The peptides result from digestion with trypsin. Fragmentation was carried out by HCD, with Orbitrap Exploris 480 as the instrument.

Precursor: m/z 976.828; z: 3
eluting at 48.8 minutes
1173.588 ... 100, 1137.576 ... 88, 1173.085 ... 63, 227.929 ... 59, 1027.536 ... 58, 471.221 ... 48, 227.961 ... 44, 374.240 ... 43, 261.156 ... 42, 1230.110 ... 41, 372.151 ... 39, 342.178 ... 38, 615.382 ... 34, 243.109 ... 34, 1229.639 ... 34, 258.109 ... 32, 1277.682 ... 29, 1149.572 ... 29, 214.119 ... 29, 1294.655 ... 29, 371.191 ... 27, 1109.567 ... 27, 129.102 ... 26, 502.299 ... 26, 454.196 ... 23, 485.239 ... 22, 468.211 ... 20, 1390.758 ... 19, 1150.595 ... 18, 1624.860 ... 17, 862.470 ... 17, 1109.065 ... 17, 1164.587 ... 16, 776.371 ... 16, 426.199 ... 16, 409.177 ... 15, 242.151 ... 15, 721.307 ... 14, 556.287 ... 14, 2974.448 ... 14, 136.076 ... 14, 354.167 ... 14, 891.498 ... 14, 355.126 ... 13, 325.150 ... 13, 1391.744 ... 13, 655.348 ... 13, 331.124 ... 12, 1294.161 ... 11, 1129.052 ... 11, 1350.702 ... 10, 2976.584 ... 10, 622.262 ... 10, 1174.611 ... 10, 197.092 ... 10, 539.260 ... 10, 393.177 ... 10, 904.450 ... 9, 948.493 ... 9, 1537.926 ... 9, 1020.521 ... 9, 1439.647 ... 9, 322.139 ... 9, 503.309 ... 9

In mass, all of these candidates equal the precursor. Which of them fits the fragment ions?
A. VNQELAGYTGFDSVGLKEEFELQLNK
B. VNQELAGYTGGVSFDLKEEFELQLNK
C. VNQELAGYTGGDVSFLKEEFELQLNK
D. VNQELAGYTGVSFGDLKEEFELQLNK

Candidate C.

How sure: 99%
Fragment assignments: 129.102 = y1-H2O; 136.076 = Imm-Y; 197.092 = b2-NH3; 214.119 = b2; 242.151 = LQ internal; 243.109 = NQ internal; 258.109 = QE internal; 261.156 = y2; 322.139 = GYT internal; 325.150 = b3-NH3; 331.124 = TGGD internal; 342.178 = b3; 371.191 = QEL internal; 372.151 = NQE internal; 374.240 = y3; 393.177 = AGYT internal; 454.196 = b4-NH3; 471.221 = b4; 485.239 = NQEL internal; 502.299 = y4; 615.382 = y5; 655.348 = b6; 862.470 = y14^2+; 891.498 = y7; 948.493 = y16^2+; 1020.521 = y8; 1027.536 = y18^2+; 1109.065 = y19^2+; 1109.567 = y19^2+ M+1; 1129.052 = y20-NH3^2+; 1137.576 = y20^2+; 1149.572 = y9; 1164.587 = y21-NH3^2+; 1173.085 = y21^2+; 1173.588 = y21^2+ M+1; 1229.639 = y22^2+; 1277.682 = y10; 1294.161 = y23^2+; 1294.655 = y23^2+ M+1; 1390.758 = y11; 1624.860 = y13